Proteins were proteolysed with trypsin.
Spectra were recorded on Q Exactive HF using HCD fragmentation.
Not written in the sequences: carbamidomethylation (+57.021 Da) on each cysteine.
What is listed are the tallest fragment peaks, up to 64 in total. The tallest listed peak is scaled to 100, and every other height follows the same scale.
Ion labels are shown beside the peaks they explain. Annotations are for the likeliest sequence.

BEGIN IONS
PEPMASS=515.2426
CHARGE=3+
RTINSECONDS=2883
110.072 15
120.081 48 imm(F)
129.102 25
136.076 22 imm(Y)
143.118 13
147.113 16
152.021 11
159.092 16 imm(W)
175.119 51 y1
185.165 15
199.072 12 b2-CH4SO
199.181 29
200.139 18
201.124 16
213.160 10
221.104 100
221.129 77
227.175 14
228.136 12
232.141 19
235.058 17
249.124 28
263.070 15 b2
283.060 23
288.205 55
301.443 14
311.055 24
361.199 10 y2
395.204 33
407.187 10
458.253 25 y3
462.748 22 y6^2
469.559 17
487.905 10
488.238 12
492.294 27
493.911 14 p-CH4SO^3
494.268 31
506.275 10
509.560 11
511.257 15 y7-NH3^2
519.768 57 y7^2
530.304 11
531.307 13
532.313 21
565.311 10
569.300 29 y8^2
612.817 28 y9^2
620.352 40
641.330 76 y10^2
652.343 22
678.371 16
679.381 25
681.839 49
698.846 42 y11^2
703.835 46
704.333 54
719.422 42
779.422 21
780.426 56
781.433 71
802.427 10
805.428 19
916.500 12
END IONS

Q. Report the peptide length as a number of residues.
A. 12 residues.

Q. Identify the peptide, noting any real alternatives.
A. M(ox)DGSVNFYRPWR
Estimated probability: 99%
Runners-up: none in contention

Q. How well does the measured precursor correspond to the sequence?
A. Error in ppm: +1.4 (calculated m/z 515.2419).